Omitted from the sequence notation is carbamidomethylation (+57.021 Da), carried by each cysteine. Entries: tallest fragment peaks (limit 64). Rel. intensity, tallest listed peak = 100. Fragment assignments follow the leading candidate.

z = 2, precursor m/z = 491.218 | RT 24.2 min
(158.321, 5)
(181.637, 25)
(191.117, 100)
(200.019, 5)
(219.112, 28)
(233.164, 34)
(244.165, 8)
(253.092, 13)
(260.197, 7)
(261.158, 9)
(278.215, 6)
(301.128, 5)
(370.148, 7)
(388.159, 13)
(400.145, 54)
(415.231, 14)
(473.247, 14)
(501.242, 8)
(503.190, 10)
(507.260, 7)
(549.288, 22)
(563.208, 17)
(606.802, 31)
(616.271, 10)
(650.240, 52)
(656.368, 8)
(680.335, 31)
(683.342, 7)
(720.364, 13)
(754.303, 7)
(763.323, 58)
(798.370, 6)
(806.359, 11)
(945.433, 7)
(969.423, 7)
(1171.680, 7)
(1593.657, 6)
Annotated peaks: 191.117 (a2), 219.112 (b2), 233.164 (int. FI-CO), 253.092 (int. HD), 261.158 (int. FI), 301.128 (int. YH), 370.148 (int. SYH-H2O), 388.159 (int. SYH), 400.145 (y3), 501.242 (int. ISYH), 503.190 (int. SYHD), 563.208 (y4), 650.240 (y5), 763.323 (y6)
Sequence: AFISYHDE
Confidence in the match: 98%
Modified residues: none | Elemental formula: C45H60N10O15 | Intensity explained: 61% | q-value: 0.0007 | Species: Saccharomyces cerevisiae | Residues the ladder does not order: A1-F2, H6-E8

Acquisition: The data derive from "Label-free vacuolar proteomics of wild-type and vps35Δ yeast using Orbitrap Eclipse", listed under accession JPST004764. Origin (species): Saccharomyces cerevisiae. The study asks which proteins, especially retromer cargoes, accumulate in the vacuole when the retromer subunit Vps35 is missing. Vacuoles were isolated from wild-type and vps35 deletion budding yeast grown to stationary phase and compared by label-free proteomics. Sample details: strain: BY4741; material: isolated vacuoles; genotype: wild type; time: stationary phase. Protease for the digest: trypsin. Which instrument and fragmentation? Orbitrap Eclipse and HCD.